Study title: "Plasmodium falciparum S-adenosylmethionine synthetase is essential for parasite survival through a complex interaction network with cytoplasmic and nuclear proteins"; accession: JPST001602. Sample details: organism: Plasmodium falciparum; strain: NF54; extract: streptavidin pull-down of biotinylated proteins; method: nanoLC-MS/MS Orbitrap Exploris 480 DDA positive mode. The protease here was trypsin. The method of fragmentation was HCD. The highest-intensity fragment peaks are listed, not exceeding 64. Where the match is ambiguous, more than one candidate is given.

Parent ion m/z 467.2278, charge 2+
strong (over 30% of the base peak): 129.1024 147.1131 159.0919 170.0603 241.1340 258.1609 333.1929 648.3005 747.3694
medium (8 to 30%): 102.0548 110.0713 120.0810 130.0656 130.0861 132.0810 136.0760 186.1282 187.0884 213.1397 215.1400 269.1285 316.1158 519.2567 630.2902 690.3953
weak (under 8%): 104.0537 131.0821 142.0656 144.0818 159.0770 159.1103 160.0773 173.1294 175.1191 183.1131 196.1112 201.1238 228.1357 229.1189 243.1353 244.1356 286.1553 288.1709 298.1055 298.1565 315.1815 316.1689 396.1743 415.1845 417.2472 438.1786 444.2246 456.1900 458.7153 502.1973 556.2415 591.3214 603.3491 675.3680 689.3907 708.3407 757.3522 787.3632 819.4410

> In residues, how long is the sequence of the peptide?
A total of 7 residues.

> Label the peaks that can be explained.
102.05: imm(E), 129.10: y1-H2O, 130.09: y1-NH3, 147.11: y1, 159.09: imm(W), 201.12: internal-VE-CO, 229.12: internal-VE, 258.16: a2, 286.16: b2, 298.11: internal-EGE-H2O, 315.18: y2-H2O, 316.12: internal-EGE, 316.17: y2-NH3, 333.19: y2, 415.18: internal-VEGE, 444.22: y3-H2O, 458.72: prec-NH3++, 502.20: internal-EGEW, 519.26: y4, 630.29: y5-H2O, 648.30: y5, 747.37: y6

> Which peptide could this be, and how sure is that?
WVEGEWK (very high, 99%)

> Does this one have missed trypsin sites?
Zero missed sites.